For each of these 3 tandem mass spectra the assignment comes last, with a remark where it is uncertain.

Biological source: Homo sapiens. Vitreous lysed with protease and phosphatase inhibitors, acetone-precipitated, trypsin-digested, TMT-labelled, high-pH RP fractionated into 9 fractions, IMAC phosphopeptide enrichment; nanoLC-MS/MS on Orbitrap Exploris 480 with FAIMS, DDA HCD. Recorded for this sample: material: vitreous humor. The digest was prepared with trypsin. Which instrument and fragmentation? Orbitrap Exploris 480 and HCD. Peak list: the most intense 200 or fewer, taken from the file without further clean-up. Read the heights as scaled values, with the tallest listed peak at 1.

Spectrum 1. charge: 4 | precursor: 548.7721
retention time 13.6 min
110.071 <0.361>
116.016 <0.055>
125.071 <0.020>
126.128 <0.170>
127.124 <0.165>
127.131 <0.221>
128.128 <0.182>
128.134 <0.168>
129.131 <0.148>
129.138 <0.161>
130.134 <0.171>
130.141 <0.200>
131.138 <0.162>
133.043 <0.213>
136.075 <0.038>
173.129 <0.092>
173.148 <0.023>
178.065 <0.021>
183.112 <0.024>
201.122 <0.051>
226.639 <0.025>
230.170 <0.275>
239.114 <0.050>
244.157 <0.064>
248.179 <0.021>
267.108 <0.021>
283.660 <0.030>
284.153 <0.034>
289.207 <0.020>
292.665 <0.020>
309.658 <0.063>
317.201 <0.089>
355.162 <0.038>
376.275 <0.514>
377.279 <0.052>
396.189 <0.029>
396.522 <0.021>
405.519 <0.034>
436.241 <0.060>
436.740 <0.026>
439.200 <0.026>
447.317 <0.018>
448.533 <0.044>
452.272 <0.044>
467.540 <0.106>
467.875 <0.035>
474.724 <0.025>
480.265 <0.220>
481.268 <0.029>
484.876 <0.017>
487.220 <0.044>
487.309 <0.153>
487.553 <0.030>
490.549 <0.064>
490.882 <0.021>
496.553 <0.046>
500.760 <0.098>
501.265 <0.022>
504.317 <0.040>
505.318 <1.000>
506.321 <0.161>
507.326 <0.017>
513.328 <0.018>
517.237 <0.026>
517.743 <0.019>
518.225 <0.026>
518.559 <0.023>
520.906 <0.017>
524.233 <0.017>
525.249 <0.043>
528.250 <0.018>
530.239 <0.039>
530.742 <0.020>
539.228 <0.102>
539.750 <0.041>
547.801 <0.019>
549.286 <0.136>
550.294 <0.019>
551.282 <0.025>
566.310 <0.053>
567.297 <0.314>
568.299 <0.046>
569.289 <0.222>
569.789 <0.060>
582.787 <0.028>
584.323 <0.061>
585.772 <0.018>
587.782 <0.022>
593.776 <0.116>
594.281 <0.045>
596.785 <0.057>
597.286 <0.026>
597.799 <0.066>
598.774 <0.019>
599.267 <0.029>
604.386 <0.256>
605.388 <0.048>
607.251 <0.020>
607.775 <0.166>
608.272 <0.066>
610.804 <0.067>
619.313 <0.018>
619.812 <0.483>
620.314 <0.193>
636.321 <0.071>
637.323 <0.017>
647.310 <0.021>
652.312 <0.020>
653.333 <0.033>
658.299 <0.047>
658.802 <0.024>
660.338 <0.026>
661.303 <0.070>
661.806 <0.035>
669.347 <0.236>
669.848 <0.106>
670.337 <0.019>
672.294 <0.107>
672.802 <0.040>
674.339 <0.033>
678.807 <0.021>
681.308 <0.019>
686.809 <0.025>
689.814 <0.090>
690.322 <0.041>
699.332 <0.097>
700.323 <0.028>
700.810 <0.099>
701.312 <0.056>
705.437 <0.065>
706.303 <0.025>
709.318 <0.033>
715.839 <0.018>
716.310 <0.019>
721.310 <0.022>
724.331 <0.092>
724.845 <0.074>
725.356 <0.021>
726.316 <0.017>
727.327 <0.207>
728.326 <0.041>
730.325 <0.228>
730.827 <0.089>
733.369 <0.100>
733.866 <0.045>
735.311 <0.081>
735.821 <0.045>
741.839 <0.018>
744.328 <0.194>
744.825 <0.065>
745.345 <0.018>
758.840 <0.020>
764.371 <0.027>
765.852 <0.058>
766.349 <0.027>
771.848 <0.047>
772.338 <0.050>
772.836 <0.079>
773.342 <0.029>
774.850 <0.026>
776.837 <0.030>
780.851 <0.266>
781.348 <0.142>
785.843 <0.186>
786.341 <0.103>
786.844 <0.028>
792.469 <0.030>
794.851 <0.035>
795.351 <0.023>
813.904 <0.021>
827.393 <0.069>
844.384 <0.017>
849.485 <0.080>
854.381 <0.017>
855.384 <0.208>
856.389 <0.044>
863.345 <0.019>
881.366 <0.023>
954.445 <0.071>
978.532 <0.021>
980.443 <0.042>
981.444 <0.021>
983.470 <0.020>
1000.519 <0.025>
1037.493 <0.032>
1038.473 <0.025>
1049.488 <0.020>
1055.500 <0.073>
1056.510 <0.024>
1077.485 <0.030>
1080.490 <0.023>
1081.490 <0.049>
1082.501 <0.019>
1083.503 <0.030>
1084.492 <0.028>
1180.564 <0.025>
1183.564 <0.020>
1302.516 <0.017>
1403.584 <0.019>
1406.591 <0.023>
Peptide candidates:
* (tmt)-SYSC(cam)QVTHEGSTVEK(tmt) with a sodium ion in place of a proton (+21.982 Da) (unlocalised) (prob. 90%)
Assigned peaks:
110.071: Imm-H
126.128: tag reporter
127.124: tag reporter
127.131: tag reporter
128.128: tag reporter
128.134: tag reporter
129.131: tag reporter
129.138: tag reporter
130.134: tag reporter
130.141: tag reporter
131.138: tag reporter
133.043: Imm-C(cam)
136.075: Imm-Y
173.129: internal VT-CO
183.112: internal VT-H2O
201.122: internal VT
230.170: whole tag
239.114: internal TH
244.157: y_2-H2O 2+
289.207: a_1
317.201: b_1
376.275: y_1
377.279: y_1 isotope
452.272: a_2
480.265: b_2
481.268: b_2 isotope
487.309: y_2-H2O
500.760: y_7 2+
501.265: y_7 2+ isotope
505.318: y_2
506.321: y_2 isotope
507.326: y_2 2nd isotope
567.297: b_3
568.299: b_3 isotope
569.289: y_8 2+
569.789: y_8 2+ isotope
587.782: b_8-H2O 2+
596.785: b_8 2+
597.286: b_8 2+ isotope
604.386: y_3
605.388: y_3 isotope
610.804: y_9-H2O 2+
619.812: y_9 2+
620.314: y_9 2+ isotope
660.338: y_10-H2O 2+
669.347: y_10 2+
669.848: y_10 2+ isotope
672.294: b_9 2+
672.802: b_9 2+ isotope
699.332: a_4
700.810: b_10 2+
701.312: b_10 2+ isotope
705.437: y_4
709.318: b_4-H2O
727.327: b_4
728.326: b_4 isotope
733.369: y_11 2+
733.866: y_11 2+ isotope
735.311: b_11-H2O 2+
744.328: b_11 2+
744.825: b_11 2+ isotope
785.843: b_12-H2O 2+
786.341: b_12-H2O 2+ isotope
786.844: b_12-H2O 2+ 2nd isotope
792.469: y_5
794.851: b_12 2+
795.351: b_12 2+ isotope
827.393: a_5
844.384: b_13 2+
849.485: y_6
855.384: b_5
856.389: b_5 isotope
954.445: b_6
1000.519: y_7
1037.493: b_7-H2O
1038.473: b_7-NH3
1055.500: b_7
1056.510: b_7 isotope

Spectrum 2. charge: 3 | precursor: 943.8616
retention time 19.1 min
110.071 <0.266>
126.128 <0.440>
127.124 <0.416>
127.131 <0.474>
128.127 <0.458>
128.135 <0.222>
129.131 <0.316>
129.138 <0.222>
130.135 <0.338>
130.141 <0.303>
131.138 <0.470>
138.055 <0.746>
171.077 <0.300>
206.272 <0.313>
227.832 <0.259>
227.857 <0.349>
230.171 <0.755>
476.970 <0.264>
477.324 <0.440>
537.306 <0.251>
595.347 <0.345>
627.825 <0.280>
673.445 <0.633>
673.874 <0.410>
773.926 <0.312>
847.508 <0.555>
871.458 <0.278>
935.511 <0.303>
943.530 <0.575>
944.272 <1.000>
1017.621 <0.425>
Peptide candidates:
* (tmt)-HK(tmt)VYAC(cam)EVTHQGLSSPVTK(tmt) with an M+1 precursor (prob. 90%)
Assigned peaks:
110.071: Imm-H
126.128: tag reporter
127.124: tag reporter
127.131: tag reporter
128.127: tag reporter
128.135: tag reporter
129.131: tag reporter
129.138: tag reporter
130.135: tag reporter
130.141: tag reporter
131.138: tag reporter
230.171: whole tag
477.324: y_2
673.445: y_4
673.874: b_7 2+
773.926: b_9 2+
847.508: y_6
943.530: p 3+
1017.621: y_8

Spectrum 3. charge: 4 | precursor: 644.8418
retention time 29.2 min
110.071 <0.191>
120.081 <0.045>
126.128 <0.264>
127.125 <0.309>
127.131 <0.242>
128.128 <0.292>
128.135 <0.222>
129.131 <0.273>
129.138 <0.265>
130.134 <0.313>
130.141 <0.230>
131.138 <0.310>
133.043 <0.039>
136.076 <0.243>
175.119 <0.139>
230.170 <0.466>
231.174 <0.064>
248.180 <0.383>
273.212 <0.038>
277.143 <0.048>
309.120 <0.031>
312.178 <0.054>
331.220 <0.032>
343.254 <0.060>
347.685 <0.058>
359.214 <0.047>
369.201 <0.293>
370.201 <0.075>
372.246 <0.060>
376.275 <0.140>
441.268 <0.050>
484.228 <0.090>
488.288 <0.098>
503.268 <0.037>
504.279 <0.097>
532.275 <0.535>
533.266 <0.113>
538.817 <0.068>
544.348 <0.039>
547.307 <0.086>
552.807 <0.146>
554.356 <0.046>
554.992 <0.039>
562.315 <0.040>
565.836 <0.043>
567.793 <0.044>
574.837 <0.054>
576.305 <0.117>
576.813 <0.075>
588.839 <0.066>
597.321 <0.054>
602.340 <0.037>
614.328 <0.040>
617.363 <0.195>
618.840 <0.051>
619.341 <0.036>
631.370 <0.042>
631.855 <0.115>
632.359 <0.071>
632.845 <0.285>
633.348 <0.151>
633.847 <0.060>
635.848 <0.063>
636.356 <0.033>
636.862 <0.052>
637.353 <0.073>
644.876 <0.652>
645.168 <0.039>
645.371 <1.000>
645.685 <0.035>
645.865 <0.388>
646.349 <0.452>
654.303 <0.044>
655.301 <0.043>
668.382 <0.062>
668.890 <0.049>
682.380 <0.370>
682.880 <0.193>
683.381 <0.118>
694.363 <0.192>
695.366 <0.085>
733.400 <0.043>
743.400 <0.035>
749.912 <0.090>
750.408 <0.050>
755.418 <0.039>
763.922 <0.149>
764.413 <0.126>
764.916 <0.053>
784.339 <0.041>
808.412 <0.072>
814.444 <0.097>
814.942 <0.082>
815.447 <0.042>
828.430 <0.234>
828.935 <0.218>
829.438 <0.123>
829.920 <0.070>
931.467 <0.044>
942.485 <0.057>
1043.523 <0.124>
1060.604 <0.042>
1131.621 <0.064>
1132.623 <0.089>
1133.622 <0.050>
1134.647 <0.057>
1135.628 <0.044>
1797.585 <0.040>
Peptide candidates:
* (tmt)-EGAIHREELVYELNPLDH(cam)R (prob. 75%)
Assigned peaks:
110.071: Imm-H
126.128: tag reporter
127.125: tag reporter
127.131: tag reporter
128.128: tag reporter
128.135: tag reporter
129.131: tag reporter
129.138: tag reporter
130.134: tag reporter
130.141: tag reporter
131.138: tag reporter
136.076: Imm-Y
175.119: y_1
230.170: whole tag
231.174: whole tag isotope
331.220: a_1
347.685: y_5 2+
359.214: b_1
369.201: y_2
370.201: y_2 isotope
484.228: y_3
503.268: b_7-NH3 2+
567.793: b_8-NH3 2+
576.305: b_8 2+
597.321: y_4
632.845: b_9 2+
633.348: b_9 2+ isotope
633.847: b_9 2+ 2nd isotope
682.380: b_10 2+
682.880: b_10 2+ isotope
683.381: b_10 2+ 2nd isotope
694.363: y_5
695.366: y_5 isotope
763.922: b_11 2+
808.412: y_6
828.430: b_12 2+
828.935: b_12 2+ isotope
829.438: b_12 2+ 2nd isotope